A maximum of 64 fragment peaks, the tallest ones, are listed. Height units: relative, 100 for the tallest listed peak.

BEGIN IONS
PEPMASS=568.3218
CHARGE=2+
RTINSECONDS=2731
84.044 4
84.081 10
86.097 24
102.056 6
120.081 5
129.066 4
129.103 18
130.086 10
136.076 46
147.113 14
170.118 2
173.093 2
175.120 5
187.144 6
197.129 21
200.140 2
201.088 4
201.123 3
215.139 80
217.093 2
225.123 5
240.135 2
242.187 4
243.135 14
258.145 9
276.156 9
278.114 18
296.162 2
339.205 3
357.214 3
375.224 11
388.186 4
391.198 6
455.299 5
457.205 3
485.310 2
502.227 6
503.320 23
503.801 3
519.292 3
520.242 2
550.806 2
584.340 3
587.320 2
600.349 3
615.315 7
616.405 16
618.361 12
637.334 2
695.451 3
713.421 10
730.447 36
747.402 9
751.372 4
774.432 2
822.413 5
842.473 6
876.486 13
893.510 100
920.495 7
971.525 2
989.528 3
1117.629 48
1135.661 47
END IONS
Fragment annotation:
- 84.044: imm(E-H2O)
- 84.081: imm(K-NH3)
- 86.097: imm(L/I)
- 102.056: a1
- 129.103: y1-H2O
- 130.086: y1-NH3
- 136.076: imm(Y)
- 147.113: y1
- 215.139: a2
- 225.123: b2-H2O
- 242.187: internal-IK
- 243.135: b2
- 258.145: y2-H2O
- 276.156: y2
- 278.114: internal-YN
- 357.214: y3-H2O
- 375.224: y3
- 388.186: b3-H2O
- 391.198: internal-IYN
- 455.299: internal-NIKV
- 485.310: y4-H2O
- 502.227: b4-H2O
- 503.320: y4
- 503.801: y8^2
- 519.292: internal-YNIK
- 520.242: b4
- 615.315: b5-H2O
- 616.405: y5
- 713.421: y6-NH3
- 730.447: y6
- 842.473: b7-H2O
- 876.486: y7-NH3
- 893.510: y7
- 971.525: b8-H2O
- 989.528: b8
Best match: EIYNIKVEK - confident, 99%
Calculated mass: 1134.6285 Da; Mass error: +0.5 ppm; Matched intensity: 71%; Bond coverage: 8 of 8; From protein: eIF-2-alpha kinase GCN2 (EIF2AK4, Q9P2K8); Observed mass: 1134.629 Da

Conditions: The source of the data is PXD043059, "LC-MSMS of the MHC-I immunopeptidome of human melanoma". Organism: Homo sapiens. Sample details: extract: MHC class I immunoprecipitated peptides. The samples were not digested with a protease. Spectra were acquired on orbitrap.